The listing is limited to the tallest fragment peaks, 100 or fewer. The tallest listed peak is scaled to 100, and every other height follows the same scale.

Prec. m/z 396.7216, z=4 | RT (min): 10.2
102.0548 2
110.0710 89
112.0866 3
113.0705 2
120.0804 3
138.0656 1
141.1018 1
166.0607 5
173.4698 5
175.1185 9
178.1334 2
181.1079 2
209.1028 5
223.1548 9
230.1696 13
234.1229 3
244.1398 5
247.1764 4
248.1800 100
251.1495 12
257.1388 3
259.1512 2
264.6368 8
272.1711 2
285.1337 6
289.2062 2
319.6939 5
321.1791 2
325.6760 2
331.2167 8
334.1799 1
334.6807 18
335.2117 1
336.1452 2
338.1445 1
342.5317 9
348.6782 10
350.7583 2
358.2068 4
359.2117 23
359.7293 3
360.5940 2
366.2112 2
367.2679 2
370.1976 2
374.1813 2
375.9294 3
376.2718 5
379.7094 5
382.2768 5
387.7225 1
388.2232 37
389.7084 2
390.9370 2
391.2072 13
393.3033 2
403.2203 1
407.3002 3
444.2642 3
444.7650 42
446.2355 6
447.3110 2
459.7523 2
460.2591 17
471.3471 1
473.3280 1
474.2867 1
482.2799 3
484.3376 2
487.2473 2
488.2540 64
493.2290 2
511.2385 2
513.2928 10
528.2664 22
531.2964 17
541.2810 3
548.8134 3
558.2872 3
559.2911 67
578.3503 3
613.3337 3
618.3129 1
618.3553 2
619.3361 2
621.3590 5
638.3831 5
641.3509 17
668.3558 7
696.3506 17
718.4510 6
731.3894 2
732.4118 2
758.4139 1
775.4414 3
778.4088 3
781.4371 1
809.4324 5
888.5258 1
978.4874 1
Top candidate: no confident match
Measured neutral mass: 1582.857 Da

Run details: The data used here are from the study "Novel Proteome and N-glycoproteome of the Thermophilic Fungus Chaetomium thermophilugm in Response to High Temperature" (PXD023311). Material from Thermochaetoides thermophila was analysed. Enzymatic digestion was performed using trypsin. Instrument = Q Exactive Plus; fragmentation = HCD.